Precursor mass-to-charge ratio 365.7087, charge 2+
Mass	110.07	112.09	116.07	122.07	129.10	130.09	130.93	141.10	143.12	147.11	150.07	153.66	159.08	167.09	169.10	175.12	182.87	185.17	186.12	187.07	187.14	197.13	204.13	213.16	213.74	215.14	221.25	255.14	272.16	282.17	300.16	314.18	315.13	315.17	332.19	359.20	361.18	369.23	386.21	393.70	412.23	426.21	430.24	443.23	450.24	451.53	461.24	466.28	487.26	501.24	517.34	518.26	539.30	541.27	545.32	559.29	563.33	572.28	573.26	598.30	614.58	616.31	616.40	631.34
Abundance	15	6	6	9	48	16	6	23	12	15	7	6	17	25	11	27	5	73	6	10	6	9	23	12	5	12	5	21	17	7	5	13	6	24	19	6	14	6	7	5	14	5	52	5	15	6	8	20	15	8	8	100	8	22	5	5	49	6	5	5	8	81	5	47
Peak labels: 147.11 y1 +K; 204.13 y2 +G; 332.19 y3 +Q; 461.24 y4 +E; 518.26 y5 +G; 631.34 y6 +L; 213.16 b2 +VL; 129.10 y1-18; 130.09 y1-17; 186.12 y2-18; 314.18 y3-18; 315.17 y3-17; 443.23 y4-18; 501.24 y5-17; 185.17 a2; 300.16 internal LGE; 315.13 internal GEQ
Plausible peptides:
1) VLGEQGK [50%]
2) VIGEQGK [50%]
These differ only by I and L, which have the same mass.

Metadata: Organism: Saccharomyces cerevisiae. Yeast grown in YPD to OD600 1.0; bead-beater lysis; anti-FLAG or IgG bead pull-down of tagged bait; on-bead reduction, alkylation, trypsin digestion; C18 desalting; nanoLC (PepMap C18, 70 min gradient) on Q Exactive HF, DDA; Proteome Discoverer search with phosphosites. Experimental condition: material: affinity-purified protein complexes from cell lysate; medium: YPD rich medium; time: grown to OD600 1.0; extract: anti-FLAG or IgG bead affinity purification, on-bead trypsin digest. The proteins underwent trypsin digestion. Acquired on Q Exactive HF with HCD.